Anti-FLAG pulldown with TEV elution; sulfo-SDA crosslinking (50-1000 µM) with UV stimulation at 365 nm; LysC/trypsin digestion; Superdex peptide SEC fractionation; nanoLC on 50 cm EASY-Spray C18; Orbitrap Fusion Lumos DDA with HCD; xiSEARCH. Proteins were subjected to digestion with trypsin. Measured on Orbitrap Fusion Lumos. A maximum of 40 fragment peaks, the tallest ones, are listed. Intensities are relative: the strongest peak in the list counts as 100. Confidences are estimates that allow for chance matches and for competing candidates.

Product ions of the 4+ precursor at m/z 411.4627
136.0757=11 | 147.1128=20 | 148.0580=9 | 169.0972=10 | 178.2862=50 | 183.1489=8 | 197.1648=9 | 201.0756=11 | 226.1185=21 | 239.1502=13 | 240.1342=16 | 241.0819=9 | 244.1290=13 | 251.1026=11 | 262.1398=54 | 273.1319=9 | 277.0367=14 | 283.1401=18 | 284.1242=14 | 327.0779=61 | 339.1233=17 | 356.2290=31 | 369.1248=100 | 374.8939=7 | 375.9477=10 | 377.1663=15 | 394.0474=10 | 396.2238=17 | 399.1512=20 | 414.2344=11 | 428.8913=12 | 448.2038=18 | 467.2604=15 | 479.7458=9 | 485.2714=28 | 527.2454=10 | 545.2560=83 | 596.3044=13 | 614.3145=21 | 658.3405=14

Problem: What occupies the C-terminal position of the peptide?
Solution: Lysine (K)

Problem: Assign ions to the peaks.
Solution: 147.1128 is y1 +K | 262.1398 is y2 +D | 377.1663 is y3 +D | 448.2038 is y4 +A | 545.2560 is y5 +P | 273.1319 is y5(2+) | 658.3405 is y6 +L | 479.7458 is y9(2+) +GDK | 356.2290 is b3 +KQV | 485.2714 is b4 +E | 614.3145 is b5 +E | 244.1290 is y2-H2O | 527.2454 is y5-H2O | 239.1502 is b2-H2O | 240.1342 is b2-NH3 | 467.2604 is b4-H2O | 596.3044 is b5-H2O | 169.0972 is internal PA | 284.1242 is internal PAD | 399.1512 is internal PADD | 414.2344 is internal GDKL

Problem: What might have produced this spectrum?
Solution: KQVEEAGDKLPADDK
ID confidence: 0.99
Close rivals: none

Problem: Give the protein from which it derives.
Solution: Chaperone protein DnaK (dnaK, P0A6Z0), residues 548 to 562.

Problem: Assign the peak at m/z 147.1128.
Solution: m/z 147.1128 represents y1, namely the last residue (K), charge 1+.

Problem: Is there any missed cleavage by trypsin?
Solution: n = 2; after K1 and K9.